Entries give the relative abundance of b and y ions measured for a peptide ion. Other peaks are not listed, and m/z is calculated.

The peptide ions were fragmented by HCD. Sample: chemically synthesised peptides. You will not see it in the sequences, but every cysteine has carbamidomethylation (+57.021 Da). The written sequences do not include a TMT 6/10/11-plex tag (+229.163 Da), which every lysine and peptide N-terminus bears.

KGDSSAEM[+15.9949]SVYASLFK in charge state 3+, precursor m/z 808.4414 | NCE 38
mz 294.218 | ab 3 | annotation b1++; mz 376.276 | ab 89 | annotation y1+; mz 380.242 | ab 63 | annotation b3++;
mz 423.758 | ab 7 | annotation b4++; mz 467.274 | ab 22 | annotation b5++; mz 502.792 | ab 27 | annotation b6++;
mz 523.344 | ab 75 | annotation y2+; mz 567.314 | ab 100 | annotation b7++; mz 587.428 | ab 5 | annotation b1+;
mz 636.428 | ab 28 | annotation y3+; mz 640.831 | ab 40 | annotation b8++; mz 684.347 | ab 44 | annotation b9++;
mz 723.460 | ab 57 | annotation y4+; mz 733.882 | ab 17 | annotation b10++; mz 759.477 | ab 12 | annotation b3+;
mz 794.497 | ab 45 | annotation y5+; mz 815.413 | ab 7 | annotation b11++; mz 846.509 | ab 3 | annotation b4+;
mz 850.932 | ab 3 | annotation b12++; mz 933.541 | ab 5 | annotation b5+; mz 957.561 | ab 40 | annotation y6+;
mz 1004.578 | ab 4 | annotation b6+; mz 1056.629 | ab 6 | annotation y7+; mz 1133.620 | ab 11 | annotation b7+;
mz 1143.661 | ab 6 | annotation y8+

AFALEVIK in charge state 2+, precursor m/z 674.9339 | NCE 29
mz 301.207 | ab 67 | annotation b1+; mz 376.276 | ab 100 | annotation y1+; mz 448.276 | ab 67 | annotation b2+;
mz 489.360 | ab 67 | annotation y2+; mz 519.313 | ab 67 | annotation b3+; mz 588.428 | ab 67 | annotation y3+;
mz 632.397 | ab 67 | annotation b4+; mz 717.471 | ab 67 | annotation y4+; mz 761.440 | ab 67 | annotation b5+;
mz 830.555 | ab 67 | annotation y5+; mz 860.508 | ab 67 | annotation b6+; mz 901.592 | ab 67 | annotation y6+;
mz 973.592 | ab 67 | annotation b7+; mz 1048.660 | ab 67 | annotation y7+

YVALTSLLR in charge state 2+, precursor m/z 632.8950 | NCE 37
mz 175.119 | ab 100 | annotation y1+; mz 288.203 | ab 7 | annotation y2+; mz 393.234 | ab 59 | annotation b1+;
mz 401.287 | ab 4 | annotation y3+; mz 488.319 | ab 7 | annotation y4+; mz 492.302 | ab 33 | annotation b2+;
mz 563.339 | ab 46 | annotation b3+; mz 589.367 | ab 11 | annotation y5+; mz 676.423 | ab 37 | annotation b4+;
mz 702.451 | ab 13 | annotation y6+; mz 773.488 | ab 38 | annotation y7+; mz 777.471 | ab 24 | annotation b5+;
mz 864.503 | ab 41 | annotation b6+; mz 872.556 | ab 47 | annotation y8+; mz 977.587 | ab 16 | annotation b7+;
mz 1090.671 | ab 12 | annotation b8+

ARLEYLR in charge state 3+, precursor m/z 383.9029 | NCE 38
mz 175.119 | ab 100 | annotation y1+; mz 226.137 | ab 2 | annotation y3++; mz 229.158 | ab 33 | annotation b2++;
mz 285.700 | ab 6 | annotation b3++; mz 288.203 | ab 29 | annotation y2+; mz 301.207 | ab 23 | annotation b1+;
mz 350.221 | ab 98 | annotation b4++; mz 425.251 | ab 5 | annotation y6++; mz 431.753 | ab 33 | annotation b5++;
mz 451.266 | ab 64 | annotation y3+; mz 488.295 | ab 16 | annotation b6++; mz 570.393 | ab 2 | annotation b3+;
mz 580.309 | ab 43 | annotation y4+; mz 693.393 | ab 25 | annotation y5+; mz 699.435 | ab 6 | annotation b4+;
mz 862.498 | ab 3 | annotation b5+

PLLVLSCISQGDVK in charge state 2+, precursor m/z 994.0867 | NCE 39
mz 327.223 | ab 3 | annotation b1+; mz 376.276 | ab 55 | annotation y1+; mz 440.307 | ab 75 | annotation b2+;
mz 475.344 | ab 85 | annotation y2+; mz 553.391 | ab 100 | annotation b3+; mz 590.371 | ab 8 | annotation y3+;
mz 647.393 | ab 25 | annotation y4+; mz 652.460 | ab 77 | annotation b4+; mz 765.544 | ab 36 | annotation b5+;
mz 775.451 | ab 10 | annotation y5+; mz 852.576 | ab 14 | annotation b6+; mz 862.483 | ab 27 | annotation y6+;
mz 975.567 | ab 9 | annotation y7+; mz 1012.606 | ab 8 | annotation b7+; mz 1125.690 | ab 6 | annotation b8+;
mz 1135.598 | ab 10 | annotation y8+; mz 1212.722 | ab 4 | annotation b9+; mz 1222.630 | ab 18 | annotation y9+;
mz 1335.714 | ab 15 | annotation y10+; mz 1340.781 | ab 2 | annotation b10+; mz 1397.802 | ab 1 | annotation b11+;
mz 1434.782 | ab 9 | annotation y11+; mz 1512.829 | ab 5 | annotation b12+; mz 1547.866 | ab 3 | annotation y12+;
mz 1611.898 | ab 1 | annotation b13+

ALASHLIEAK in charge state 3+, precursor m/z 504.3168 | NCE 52
mz 224.160 | ab 1 | annotation y2++; mz 301.207 | ab 73 | annotation b1+; mz 355.213 | ab 2 | annotation b5++;
mz 376.276 | ab 21 | annotation y1+; mz 414.291 | ab 84 | annotation b2+; mz 447.313 | ab 21 | annotation y2+;
mz 485.328 | ab 100 | annotation b3+; mz 572.361 | ab 69 | annotation b4+; mz 576.355 | ab 12 | annotation y3+;
mz 689.440 | ab 4 | annotation y4+; mz 709.419 | ab 2 | annotation b5+

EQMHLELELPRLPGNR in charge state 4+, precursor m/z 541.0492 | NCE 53
mz 175.119 | ab 23 | annotation y1+; mz 222.122 | ab 2 | annotation y4++; mz 289.162 | ab 1 | annotation y2+;
mz 346.183 | ab 4 | annotation y3+; mz 359.213 | ab 63 | annotation b1+; mz 378.189 | ab 16 | annotation b4++;
mz 405.241 | ab 4 | annotation y7++; mz 434.731 | ab 3 | annotation b5++; mz 443.236 | ab 24 | annotation y4+;
mz 461.783 | ab 4 | annotation y8++; mz 487.271 | ab 100 | annotation b2+; mz 499.252 | ab 7 | annotation b6++;
mz 555.794 | ab 1 | annotation b7++; mz 556.320 | ab 8 | annotation y5+; mz 582.846 | ab 2 | annotation y10++;
mz 618.312 | ab 36 | annotation b3+; mz 620.316 | ab 3 | annotation b8++; mz 647.367 | ab 1 | annotation y11++;
mz 703.909 | ab 1 | annotation y12++; mz 755.371 | ab 4 | annotation b4+

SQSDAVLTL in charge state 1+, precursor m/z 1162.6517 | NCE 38
mz 233.150 | ab 1 | annotation y2+; mz 317.202 | ab 13 | annotation b1+; mz 445.261 | ab 12 | annotation b2+;
mz 532.293 | ab 6 | annotation b3+; mz 647.320 | ab 100 | annotation b4+; mz 718.357 | ab 58 | annotation b5+;
mz 817.425 | ab 32 | annotation b6+; mz 930.509 | ab 9 | annotation b7+; mz 1031.557 | ab 2 | annotation b8+

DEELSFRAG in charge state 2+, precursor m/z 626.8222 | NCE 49
mz 147.076 | ab 8 | annotation y2+; mz 303.178 | ab 12 | annotation y3+; mz 345.197 | ab 55 | annotation b1+;
mz 450.246 | ab 7 | annotation y4+; mz 474.240 | ab 58 | annotation b2+; mz 537.278 | ab 7 | annotation y5+;
mz 603.282 | ab 100 | annotation b3+; mz 650.362 | ab 12 | annotation y6+; mz 716.366 | ab 23 | annotation b4+;
mz 779.405 | ab 4 | annotation y7+; mz 803.398 | ab 10 | annotation b5+; mz 908.447 | ab 8 | annotation y8+;
mz 950.467 | ab 1 | annotation b6+

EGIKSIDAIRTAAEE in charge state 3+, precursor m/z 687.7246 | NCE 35
mz 148.060 | ab 11 | annotation y1+; mz 277.103 | ab 4 | annotation y2+; mz 348.140 | ab 3 | annotation y3+;
mz 359.213 | ab 21 | annotation b1+; mz 416.234 | ab 8 | annotation b2+; mz 443.792 | ab 20 | annotation b4++;
mz 487.308 | ab 18 | annotation b5++; mz 520.225 | ab 1 | annotation y5+; mz 529.318 | ab 7 | annotation b3+;
mz 543.850 | ab 16 | annotation b6++; mz 601.363 | ab 100 | annotation b7++; mz 636.882 | ab 31 | annotation b8++;
mz 676.326 | ab 3 | annotation y6+; mz 693.424 | ab 14 | annotation b9++; mz 766.928 | ab 6 | annotation y12++;
mz 789.410 | ab 2 | annotation y7+; mz 823.470 | ab 2 | annotation y13++; mz 851.980 | ab 12 | annotation y14++;
mz 857.517 | ab 1 | annotation b12++; mz 860.447 | ab 30 | annotation y8+; mz 893.035 | ab 2 | annotation b13++;
mz 957.557 | ab 2 | annotation b14++; mz 975.474 | ab 6 | annotation y9+; mz 1088.558 | ab 2 | annotation y10+;
mz 1175.590 | ab 2 | annotation y11+

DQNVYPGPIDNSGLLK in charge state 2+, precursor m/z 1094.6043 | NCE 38
mz 345.197 | ab 44 | annotation b1+; mz 376.276 | ab 50 | annotation y1+; mz 473.256 | ab 29 | annotation b2+;
mz 489.360 | ab 24 | annotation y2+; mz 587.299 | ab 100 | annotation b3+; mz 602.444 | ab 6 | annotation y3+;
mz 659.465 | ab 9 | annotation y4+; mz 670.393 | ab 2 | annotation y11++; mz 686.367 | ab 51 | annotation b4+;
mz 746.497 | ab 9 | annotation y5+; mz 849.430 | ab 24 | annotation b5+; mz 860.540 | ab 14 | annotation y6+;
mz 946.483 | ab 1 | annotation b6+; mz 975.567 | ab 7 | annotation y7+; mz 1003.505 | ab 3 | annotation b7+;
mz 1185.704 | ab 5 | annotation y9+; mz 1242.725 | ab 4 | annotation y10+; mz 1339.778 | ab 11 | annotation y11+;
mz 1502.842 | ab 2 | annotation y12+

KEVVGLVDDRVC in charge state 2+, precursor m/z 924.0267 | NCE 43
mz 179.048 | ab 46 | annotation y1+; mz 278.117 | ab 19 | annotation y2+; mz 434.218 | ab 73 | annotation y3+;
mz 542.860 | ab 15 | annotation b6++; mz 549.245 | ab 100 | annotation y4+; mz 587.428 | ab 43 | annotation b1+;
mz 592.394 | ab 7 | annotation b7++; mz 649.908 | ab 12 | annotation b8++; mz 707.421 | ab 10 | annotation b9++;
mz 716.471 | ab 40 | annotation b2+; mz 785.472 | ab 5 | annotation b10++; mz 815.539 | ab 24 | annotation b3+;
mz 914.608 | ab 14 | annotation b4+; mz 933.446 | ab 7 | annotation y8+; mz 971.629 | ab 19 | annotation b5+;
mz 1032.514 | ab 6 | annotation y9+; mz 1084.713 | ab 9 | annotation b6+; mz 1131.583 | ab 9 | annotation y10+;
mz 1260.625 | ab 4 | annotation y11+; mz 1298.808 | ab 6 | annotation b8+; mz 1413.835 | ab 6 | annotation b9+

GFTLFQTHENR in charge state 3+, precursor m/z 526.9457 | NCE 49
mz 175.119 | ab 24 | annotation y1+; mz 278.135 | ab 10 | annotation y4++; mz 287.192 | ab 37 | annotation b1+;
mz 289.162 | ab 33 | annotation y2+; mz 418.204 | ab 21 | annotation y3+; mz 434.260 | ab 72 | annotation b2+;
mz 535.308 | ab 100 | annotation b3+; mz 555.263 | ab 16 | annotation y4+; mz 648.392 | ab 31 | annotation b4+;
mz 656.311 | ab 13 | annotation y5+; mz 784.370 | ab 4 | annotation y6+; mz 795.460 | ab 4 | annotation b5+;
mz 931.438 | ab 3 | annotation y7+

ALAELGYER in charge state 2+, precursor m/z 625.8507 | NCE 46
mz 175.119 | ab 100 | annotation y1+; mz 301.207 | ab 58 | annotation b1+; mz 304.162 | ab 7 | annotation y2+;
mz 414.291 | ab 41 | annotation b2+; mz 467.225 | ab 4 | annotation y3+; mz 485.328 | ab 43 | annotation b3+;
mz 524.246 | ab 12 | annotation y4+; mz 614.371 | ab 72 | annotation b4+; mz 637.330 | ab 21 | annotation y5+;
mz 727.455 | ab 15 | annotation b5+; mz 766.373 | ab 3 | annotation y6+; mz 784.477 | ab 20 | annotation b6+;
mz 837.410 | ab 7 | annotation y7+; mz 950.494 | ab 4 | annotation y8+